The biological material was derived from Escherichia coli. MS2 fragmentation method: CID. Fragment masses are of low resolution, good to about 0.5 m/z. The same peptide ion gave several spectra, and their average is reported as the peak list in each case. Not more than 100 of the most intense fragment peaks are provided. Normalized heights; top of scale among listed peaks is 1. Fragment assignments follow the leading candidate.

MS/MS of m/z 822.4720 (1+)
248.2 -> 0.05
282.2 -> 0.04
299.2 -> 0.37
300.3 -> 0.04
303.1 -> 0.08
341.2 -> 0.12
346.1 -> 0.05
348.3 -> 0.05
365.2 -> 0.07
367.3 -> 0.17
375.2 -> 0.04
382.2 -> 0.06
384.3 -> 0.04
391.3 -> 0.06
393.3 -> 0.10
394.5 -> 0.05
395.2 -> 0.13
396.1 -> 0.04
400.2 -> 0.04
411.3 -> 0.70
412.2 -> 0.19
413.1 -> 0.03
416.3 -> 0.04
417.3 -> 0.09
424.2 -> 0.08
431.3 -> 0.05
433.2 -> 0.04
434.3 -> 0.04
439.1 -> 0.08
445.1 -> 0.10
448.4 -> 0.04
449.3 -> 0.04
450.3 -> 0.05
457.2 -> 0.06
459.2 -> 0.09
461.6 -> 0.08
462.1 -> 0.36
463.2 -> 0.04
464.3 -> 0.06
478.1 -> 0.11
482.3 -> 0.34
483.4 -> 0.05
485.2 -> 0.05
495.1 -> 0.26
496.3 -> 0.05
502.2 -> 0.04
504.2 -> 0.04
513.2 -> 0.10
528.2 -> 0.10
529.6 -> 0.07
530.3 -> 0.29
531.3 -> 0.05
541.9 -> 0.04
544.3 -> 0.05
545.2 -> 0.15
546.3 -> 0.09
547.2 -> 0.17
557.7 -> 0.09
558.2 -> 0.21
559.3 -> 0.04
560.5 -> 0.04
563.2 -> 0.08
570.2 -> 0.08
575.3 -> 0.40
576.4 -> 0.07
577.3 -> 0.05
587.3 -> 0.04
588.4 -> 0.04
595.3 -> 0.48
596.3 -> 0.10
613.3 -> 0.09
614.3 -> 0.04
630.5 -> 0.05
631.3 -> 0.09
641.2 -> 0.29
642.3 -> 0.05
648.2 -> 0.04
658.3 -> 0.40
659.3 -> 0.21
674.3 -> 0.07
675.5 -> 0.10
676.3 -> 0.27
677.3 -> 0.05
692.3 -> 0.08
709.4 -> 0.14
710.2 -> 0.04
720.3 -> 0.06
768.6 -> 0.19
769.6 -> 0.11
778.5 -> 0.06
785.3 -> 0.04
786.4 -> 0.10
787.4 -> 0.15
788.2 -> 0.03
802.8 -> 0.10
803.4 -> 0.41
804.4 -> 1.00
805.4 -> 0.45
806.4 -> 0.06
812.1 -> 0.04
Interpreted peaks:
mz,ion
804.4,precursor-H2O
411.3,y3
595.3,y5
658.3,b6-H2O
575.3,b5
482.3,y4
676.3,b6
659.3,b6-H2O iso1
709.4,y6
341.2,b3
596.3,y5 iso1
576.4,b5 iso1
483.4,y4 iso1
677.3,b6 iso1
Likeliest peptide: INLAYTK
ID confidence: 0.99
Mods: none